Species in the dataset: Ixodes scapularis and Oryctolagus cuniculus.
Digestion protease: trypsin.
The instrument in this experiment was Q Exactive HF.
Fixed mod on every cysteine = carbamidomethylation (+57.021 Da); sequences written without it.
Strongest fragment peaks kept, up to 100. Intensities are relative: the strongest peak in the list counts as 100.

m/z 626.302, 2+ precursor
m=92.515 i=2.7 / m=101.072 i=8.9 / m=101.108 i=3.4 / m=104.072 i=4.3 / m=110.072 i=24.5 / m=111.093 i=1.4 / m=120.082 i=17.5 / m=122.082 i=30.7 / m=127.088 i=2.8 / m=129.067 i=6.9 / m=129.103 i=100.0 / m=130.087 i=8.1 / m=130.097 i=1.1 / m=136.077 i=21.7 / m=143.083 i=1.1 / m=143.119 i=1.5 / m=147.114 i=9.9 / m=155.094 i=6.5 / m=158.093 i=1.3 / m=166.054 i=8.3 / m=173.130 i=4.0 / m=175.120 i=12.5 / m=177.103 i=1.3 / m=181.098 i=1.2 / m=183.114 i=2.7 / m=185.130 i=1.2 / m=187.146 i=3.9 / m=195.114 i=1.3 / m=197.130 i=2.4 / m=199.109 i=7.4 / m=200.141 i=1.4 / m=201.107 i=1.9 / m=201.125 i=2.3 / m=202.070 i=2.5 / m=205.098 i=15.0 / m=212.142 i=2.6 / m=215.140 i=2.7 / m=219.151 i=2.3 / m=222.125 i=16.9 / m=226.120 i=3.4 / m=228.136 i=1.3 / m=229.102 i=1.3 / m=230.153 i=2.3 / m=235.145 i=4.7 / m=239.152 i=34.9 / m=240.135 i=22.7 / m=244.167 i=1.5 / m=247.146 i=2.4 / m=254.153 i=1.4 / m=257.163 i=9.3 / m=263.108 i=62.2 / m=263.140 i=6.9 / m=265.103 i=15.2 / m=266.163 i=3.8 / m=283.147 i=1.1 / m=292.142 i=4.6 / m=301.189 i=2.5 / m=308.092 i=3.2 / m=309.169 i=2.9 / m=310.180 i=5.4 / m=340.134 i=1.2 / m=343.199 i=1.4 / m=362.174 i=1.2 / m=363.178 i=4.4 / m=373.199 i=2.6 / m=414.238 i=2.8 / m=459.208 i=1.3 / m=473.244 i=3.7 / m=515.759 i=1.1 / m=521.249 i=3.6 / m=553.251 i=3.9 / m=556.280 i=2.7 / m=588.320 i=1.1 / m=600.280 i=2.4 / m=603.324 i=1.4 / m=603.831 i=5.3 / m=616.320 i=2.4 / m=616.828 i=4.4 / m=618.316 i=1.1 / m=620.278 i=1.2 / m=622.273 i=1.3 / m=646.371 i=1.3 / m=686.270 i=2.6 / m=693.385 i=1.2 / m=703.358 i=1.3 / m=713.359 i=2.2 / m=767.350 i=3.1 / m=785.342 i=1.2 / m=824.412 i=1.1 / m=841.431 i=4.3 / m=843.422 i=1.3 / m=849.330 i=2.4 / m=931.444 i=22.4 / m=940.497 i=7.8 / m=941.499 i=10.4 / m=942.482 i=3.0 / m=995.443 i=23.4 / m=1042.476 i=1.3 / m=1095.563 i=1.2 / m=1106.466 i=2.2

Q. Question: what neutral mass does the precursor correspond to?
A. That works out to 1250.589 Da: (m/z − 1.00728) × 2.

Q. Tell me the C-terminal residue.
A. Lysine [K].

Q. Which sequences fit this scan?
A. KQPMFM[Oxidation]YYK (99%)

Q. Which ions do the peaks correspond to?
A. 101.072 [immonium Q]; 101.108 [a1]; 120.082 [immonium F]; 129.103 [y1-H2O]; 130.087 [y1-NH3]; 136.077 [immonium Y]; 147.114 [y1]; 239.152 [b2-H2O]; 240.135 [b2-NH3]; 257.163 [b2]; 310.180 [y2]; 473.244 [y3]; 553.251 [b8++]; 556.280 [y4-CH4SO]; 620.278 [y4]; 686.270 [internal PMFM[Oxidation]Y]; 767.350 [y5]; 931.444 [y7-CH4SO]; 995.443 [y7]; 1106.466 [y8-NH3]

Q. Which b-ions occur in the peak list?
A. b2 and b8.

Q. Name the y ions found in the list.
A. y1, y2, y3, y4, y5 and y7.

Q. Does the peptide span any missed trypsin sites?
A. The sequence shows 1: after K1.